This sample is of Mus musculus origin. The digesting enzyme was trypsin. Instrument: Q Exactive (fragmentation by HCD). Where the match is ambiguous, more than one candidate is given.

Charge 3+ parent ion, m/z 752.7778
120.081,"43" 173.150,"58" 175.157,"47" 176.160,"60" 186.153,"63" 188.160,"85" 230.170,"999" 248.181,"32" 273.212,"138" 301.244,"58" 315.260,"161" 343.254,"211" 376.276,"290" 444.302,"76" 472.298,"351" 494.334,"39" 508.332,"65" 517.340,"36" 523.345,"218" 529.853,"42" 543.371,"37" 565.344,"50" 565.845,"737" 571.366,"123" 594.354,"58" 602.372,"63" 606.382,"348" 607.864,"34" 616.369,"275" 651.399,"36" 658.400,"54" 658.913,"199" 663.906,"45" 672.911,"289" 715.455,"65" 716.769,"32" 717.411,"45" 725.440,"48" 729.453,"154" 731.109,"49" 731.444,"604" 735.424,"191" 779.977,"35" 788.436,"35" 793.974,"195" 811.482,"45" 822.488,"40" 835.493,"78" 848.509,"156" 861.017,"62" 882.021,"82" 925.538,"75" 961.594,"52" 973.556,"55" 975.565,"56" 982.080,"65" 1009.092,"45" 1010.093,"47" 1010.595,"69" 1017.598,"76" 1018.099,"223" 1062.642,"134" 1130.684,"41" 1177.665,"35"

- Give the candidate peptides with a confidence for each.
  (+229.16)-LEVSK(+229.16)DTLLEM(+15.99)FK(+229.16)
Confidence: almost certain, 99%
Not ruled out: none

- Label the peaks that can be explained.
  120.081: immonium F; 230.170: cleaved tag; 315.260: a1; 343.254: b1; 376.276: y1; 444.302: a2; 472.298: b2; 508.332: b5²⁺; 523.345: y2; 543.371: a3; 565.845: b6²⁺; 571.366: b3; 606.382: y3-CH4SO; 616.369: b7²⁺; 658.400: b4; 663.906: b8-H2O²⁺; 672.911: b8²⁺; 729.453: b9²⁺; 731.444: p-CH4SO³⁺; 735.424: y4-CH4SO; 793.974: b10²⁺; 848.509: y5-CH4SO; 961.594: y6-CH4SO; 1062.642: y7-CH4SO; 1130.684: b6; 1177.665: y8-CH4SO

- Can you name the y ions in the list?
  y1 and y2.